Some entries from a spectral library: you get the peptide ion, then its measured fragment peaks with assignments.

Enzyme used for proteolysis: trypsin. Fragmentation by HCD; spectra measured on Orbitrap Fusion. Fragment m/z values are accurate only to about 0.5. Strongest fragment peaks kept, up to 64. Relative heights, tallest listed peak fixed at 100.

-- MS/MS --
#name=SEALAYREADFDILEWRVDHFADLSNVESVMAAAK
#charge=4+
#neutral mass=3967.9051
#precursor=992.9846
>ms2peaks
917.64=100 [b23+++]
806.46=45 [y8 or b20+++]
1022.40=36 [b26+++]
1055.57=35 [b27+++]
955.41=31
988.95=29
984.41=28 [b25+++]
1106.44=26 [b10 or y11]
1140.81=25 [b19++]
1209.32=24 [b20++]
1016.61=22
879.36=21 [b22+++]
1098.77=17
807.36=17
1496.36=15
978.38=15
1107.48=14
1019.51=14 [y10]
1121.43=14
677.29=13 [y7]
1210.18=12
1141.66=11
1154.55=10
1023.15=10
855.68=10 [b21+++]
1376.76=10
1368.50=9 [b12]
1251.85=9
1375.82=9 [b23++]
1219.56=8 [y12]
1405.53=7 [y14]
197.15=7
846.38=6
1283.30=6
845.58=6 [y16++]
678.41=6 [y7 M+1]
1236.55=6
1334.67=6 [y13]
1318.52=6
797.57=6
218.10=6 [y2]
289.15=6 [y3]
1497.29=6
491.18=5 [y5]
360.25=5 [y4]
217.01=5 [b2]
129.10=5 [y1-H2O]
1432.90=5
288.09=5 [b3]
1369.53=5 [b12 M+1]
256.18=5
185.15=4
136.04=4 [immonium Y]
685.27=4
130.04=4
1406.63=4 [y14 M+1]
120.19=4
296.16=4
791.64=3
590.27=3 [y6]
749.54=3
1476.29=3
684.55=3
659.27=3 [y7-H2O]
Assignment confidence: near certain

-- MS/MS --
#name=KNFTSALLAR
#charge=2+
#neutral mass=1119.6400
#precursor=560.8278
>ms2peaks
992.48=100 [y9]
129.09=91
878.42=73 [y8]
731.38=53 [y7]
993.49=50 [y9 M+1]
552.29=41
630.32=38 [y6]
879.49=32 [y8 M+1]
175.08=31 [y1]
226.14=22 [b2-NH3]
528.44=21
1003.43=21
543.33=21 [y5]
136.15=20
130.03=16
732.32=15 [y7 M+1]
199.07=14
243.12=13 [b2]
472.41=11 [y4]
373.19=11 [b3-NH3]
551.31=10
631.39=10 [y6 M+1]
790.39=10
209.14=10
207.05=10
719.25=10
455.59=9
147.13=9
372.19=9 [b3-H2O]
605.97=9
910.33=9
720.31=8
246.09=8 [y2]
1004.44=8
235.15=8
691.44=8
456.28=8
390.25=8 [b3]
359.23=8 [y3]
859.37=8
496.28=7
894.41=7
650.65=7
646.23=7
791.30=7
397.04=6
974.62=6 [y9-H2O]
473.31=6
360.27=6
860.52=6
468.20=6
975.62=5
901.55=5
887.51=4
1007.50=3
1002.41=3
1076.38=2
1006.45=2
Assignment confidence: near certain

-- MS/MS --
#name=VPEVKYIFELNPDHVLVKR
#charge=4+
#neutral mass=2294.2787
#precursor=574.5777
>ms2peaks
550.04=100
732.92=60 [y18+++]
734.00=46
482.29=37 [y8++]
565.42=35
595.91=31 [y10++]
539.41=27 [y9++]
515.37=27 [y4]
376.29=26 [y6++]
129.12=26
660.49=25 [y11++]
872.04=25 [y14++]
963.49=23 [y8]
425.24=23 [b4]
694.53=23
351.65=22
227.11=21
120.18=20 [immonium F]
175.08=18 [y1]
657.54=18
482.93=17
228.15=16
751.46=16 [y6]
790.65=15 [y13++]
614.42=15 [y5]
199.23=14
651.49=13 [y11-H2O++ or y16-H2O+++]
326.18=13 [b3]
700.45=13 [y17+++]
136.08=12 [immonium Y]
474.35=12
836.60=12
617.31=12
277.11=11 [b5++]
249.22=11
936.16=11 [y15++]
964.50=11 [y8 M+1]
402.25=10 [y3]
169.14=10 [a2]
702.40=10
473.43=9
849.40=8 [y7-NH3]
201.13=8
365.89=8
1077.55=8 [y9]
213.21=8 [b4++]
848.51=7 [y7-H2O]
985.64=7 [y16++]
1006.46=7
873.12=6
303.20=6 [y2]
814.52=6
352.32=6
904.44=6
1007.61=5
915.29=5
1233.56=3
1119.58=3
1078.59=3 [y9 M+1]
1049.99=3 [y17++]
1190.61=3 [y10]
1100.51=2
1120.55=2
1020.42=2
Assignment confidence: near certain